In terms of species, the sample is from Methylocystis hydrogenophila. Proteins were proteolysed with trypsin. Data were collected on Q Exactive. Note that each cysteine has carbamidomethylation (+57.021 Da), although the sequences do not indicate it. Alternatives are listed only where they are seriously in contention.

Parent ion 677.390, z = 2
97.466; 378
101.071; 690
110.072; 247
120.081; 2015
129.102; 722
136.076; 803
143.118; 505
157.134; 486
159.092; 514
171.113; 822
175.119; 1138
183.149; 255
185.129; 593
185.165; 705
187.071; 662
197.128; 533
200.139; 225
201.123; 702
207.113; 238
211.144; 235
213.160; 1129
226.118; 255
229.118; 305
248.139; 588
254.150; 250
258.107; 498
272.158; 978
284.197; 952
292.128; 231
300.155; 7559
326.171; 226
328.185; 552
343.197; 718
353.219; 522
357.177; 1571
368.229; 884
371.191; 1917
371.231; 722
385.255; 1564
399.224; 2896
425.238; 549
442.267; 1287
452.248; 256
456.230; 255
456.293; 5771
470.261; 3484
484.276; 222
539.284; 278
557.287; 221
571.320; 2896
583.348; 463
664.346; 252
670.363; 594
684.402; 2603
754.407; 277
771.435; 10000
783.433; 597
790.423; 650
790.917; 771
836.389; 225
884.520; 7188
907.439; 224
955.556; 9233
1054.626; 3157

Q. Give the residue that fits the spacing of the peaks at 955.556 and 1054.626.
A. Here the gap is 99.070, a match for valine (V) with its residue mass of 99.068.

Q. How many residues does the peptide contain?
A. Its length is 13 residues.

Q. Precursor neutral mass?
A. Taking the proton mass 1.00728 off the m/z and then multiplying by 2 gives 1352.765 Da.

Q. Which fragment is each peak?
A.
  175.119 y1
  385.255 y3
  456.293 y4
  571.320 y5
  684.402 y6
  771.435 y7
  884.520 y8
  955.556 y9
  1054.626 y10
  187.071 b2
  300.155 b3
  399.224 b4
  470.261 b5
  583.348 b6
  368.229 y3-NH3
  754.407 y7-NH3
  452.248 b5-H2O
  272.158 a3
  371.231 a4
  442.267 a5
  143.118 internal-VA-CO
  157.134 internal-AI-CO
  171.113 internal-VA
  183.149 internal-PL-CO
  185.129 internal-AI
  185.165 internal-IV-CO
  201.123 internal-IS
  211.144 internal-PL
  213.160 internal-IV
  229.118 internal-DI
  284.197 internal-IVA
  328.185 internal-DIV

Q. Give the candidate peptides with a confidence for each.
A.
1. ADIVAISLDAPLR | secure

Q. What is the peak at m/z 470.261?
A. You are looking at b5 at m/z 470.261, which corresponds to the first 5 residues (ADIVA), charge 1+.

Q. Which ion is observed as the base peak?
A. The annotation at m/z 771.435 is y7, which stands for the last 7 residues (SLDAPLR), charge 1+.

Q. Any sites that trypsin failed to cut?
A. Count: 0.